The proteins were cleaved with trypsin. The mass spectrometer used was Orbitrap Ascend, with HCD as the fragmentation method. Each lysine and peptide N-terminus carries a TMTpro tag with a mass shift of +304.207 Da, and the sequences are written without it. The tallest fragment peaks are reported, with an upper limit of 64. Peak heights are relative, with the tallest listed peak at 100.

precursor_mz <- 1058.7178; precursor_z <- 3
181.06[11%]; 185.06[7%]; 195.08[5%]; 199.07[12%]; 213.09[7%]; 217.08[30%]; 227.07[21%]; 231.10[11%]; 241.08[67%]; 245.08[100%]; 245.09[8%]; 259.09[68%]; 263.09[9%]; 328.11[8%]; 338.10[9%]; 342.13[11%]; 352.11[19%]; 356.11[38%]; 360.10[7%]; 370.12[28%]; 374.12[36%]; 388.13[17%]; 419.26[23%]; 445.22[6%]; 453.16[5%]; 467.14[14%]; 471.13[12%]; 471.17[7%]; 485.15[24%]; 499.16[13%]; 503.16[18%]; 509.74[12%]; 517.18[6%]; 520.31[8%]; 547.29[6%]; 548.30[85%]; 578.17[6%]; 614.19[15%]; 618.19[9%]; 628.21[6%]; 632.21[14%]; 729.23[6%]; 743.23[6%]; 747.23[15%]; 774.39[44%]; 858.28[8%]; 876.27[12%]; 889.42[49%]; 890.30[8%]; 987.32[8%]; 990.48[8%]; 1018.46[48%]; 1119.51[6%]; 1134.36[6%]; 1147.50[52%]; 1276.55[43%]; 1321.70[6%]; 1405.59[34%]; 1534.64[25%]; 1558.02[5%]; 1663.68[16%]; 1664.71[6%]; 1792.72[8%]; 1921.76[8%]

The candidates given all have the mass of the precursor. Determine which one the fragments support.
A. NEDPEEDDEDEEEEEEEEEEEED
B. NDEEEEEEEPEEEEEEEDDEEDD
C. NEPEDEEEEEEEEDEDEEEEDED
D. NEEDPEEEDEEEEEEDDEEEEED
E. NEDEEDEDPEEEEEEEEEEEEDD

(C)

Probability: 99%
Annotated peaks: 263.09 = y2 | 419.26 = b1 | 548.30 = b2 | 774.39 = b4 | 889.42 = b5 | 1018.46 = b6 | 1147.50 = b7 | 1276.55 = b8 | 1405.59 = b9 | 1534.64 = b10 | 1663.68 = b11 | 1792.72 = b12 | 1921.76 = b13 | 245.08 = y2-H2O | 360.10 = y3-H2O | 618.19 = y5-H2O | 747.23 = y6-H2O | 876.27 = y7-H2O | 520.31 = a2 | 1119.51 = a7 | 231.10 = int EE-CO | 241.08 = int EE-H2O | 259.09 = int EE | 342.13 = int PED | 356.11 = int EDE-H2O | 370.12 = int EEE-H2O | 374.12 = int EDE | 388.13 = int EEE | 471.17 = int EPED | 503.16 = int EDEE | 517.18 = int EEEE